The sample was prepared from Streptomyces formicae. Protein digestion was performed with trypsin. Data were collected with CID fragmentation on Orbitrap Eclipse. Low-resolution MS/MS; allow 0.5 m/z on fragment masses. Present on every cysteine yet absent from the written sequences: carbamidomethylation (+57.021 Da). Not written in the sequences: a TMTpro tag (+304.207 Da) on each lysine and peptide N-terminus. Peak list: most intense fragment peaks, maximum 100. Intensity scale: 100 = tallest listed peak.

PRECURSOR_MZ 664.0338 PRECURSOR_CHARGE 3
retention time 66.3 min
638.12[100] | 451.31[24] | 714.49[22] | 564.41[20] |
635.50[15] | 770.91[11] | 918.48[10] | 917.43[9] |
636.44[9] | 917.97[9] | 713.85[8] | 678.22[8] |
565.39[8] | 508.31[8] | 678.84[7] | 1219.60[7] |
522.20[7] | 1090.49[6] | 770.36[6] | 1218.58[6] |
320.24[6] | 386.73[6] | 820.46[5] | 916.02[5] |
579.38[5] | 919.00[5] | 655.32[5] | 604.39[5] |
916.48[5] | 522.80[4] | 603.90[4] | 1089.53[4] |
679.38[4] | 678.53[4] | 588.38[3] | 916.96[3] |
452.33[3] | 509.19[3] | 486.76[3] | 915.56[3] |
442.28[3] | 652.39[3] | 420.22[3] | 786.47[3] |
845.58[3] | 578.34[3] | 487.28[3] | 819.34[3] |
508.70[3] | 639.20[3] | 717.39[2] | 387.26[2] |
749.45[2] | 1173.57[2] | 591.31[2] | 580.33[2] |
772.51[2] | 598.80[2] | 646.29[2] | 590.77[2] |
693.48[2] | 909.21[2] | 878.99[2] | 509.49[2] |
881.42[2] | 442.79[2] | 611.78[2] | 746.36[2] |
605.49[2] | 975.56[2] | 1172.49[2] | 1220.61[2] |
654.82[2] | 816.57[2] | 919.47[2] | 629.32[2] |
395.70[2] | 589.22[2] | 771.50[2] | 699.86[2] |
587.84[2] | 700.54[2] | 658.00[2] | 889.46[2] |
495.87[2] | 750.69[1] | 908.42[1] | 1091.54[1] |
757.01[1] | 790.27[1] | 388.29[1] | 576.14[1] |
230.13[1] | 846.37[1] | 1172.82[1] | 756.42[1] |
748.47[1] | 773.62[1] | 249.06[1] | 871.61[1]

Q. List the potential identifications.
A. WSPAVEDEHALK, probability 99%

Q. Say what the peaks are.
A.
451.31 y1
564.41 y2
635.50 y3
713.85 b10 2+
565.39 y2 M+1
770.36 b11 2+
1218.58 b8
1089.53 b7
678.53 b9 2+
452.33 y1 M+1
845.58 b5
578.34 b2
772.51 y4
773.62 y4 M+1

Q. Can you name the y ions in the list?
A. y1, y2, y3 and y4.